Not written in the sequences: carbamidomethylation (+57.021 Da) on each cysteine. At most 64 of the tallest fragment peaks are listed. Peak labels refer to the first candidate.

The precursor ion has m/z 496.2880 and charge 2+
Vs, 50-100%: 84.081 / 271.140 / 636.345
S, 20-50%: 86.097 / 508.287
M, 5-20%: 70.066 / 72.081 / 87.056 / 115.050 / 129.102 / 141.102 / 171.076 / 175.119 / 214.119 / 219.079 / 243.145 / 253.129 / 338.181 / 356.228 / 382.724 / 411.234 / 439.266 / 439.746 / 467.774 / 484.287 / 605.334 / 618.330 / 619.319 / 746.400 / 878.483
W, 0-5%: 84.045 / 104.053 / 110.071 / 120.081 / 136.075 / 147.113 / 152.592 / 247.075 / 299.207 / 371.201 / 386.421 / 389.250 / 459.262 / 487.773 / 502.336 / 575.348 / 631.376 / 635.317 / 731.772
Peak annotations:
84.045: imm Q-NH3
86.097: imm L/I
136.075: imm Y
175.119: y1
338.181: y2
356.228: b2
371.201: internal K(+114.04)Q
439.746: y6++
484.287: b3
487.773: p-NH3++
508.287: y4
619.319: y5-NH3
636.345: y5
878.483: y6
Ranking:
  LK(+114.04)QGLYR [0.98]
Precursor mass error: +0.4 ppm
Share of listed intensity explained: 45%
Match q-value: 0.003
Source protein: ATP-citrate synthase (Acly, Q91V92)
Location: 1069-1075
Taxon: Mus musculus
Observed mass: 990.561 Da

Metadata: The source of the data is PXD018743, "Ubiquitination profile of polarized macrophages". This one is from Mus musculus. Recorded for this sample: material: macrophages; treatment: vehicle (PBS); extract: K-ε-GG ubiquitin remnant peptide enrichment. Proteins were subjected to digestion with trypsin. How were the spectra acquired? On Q Exactive, using HCD.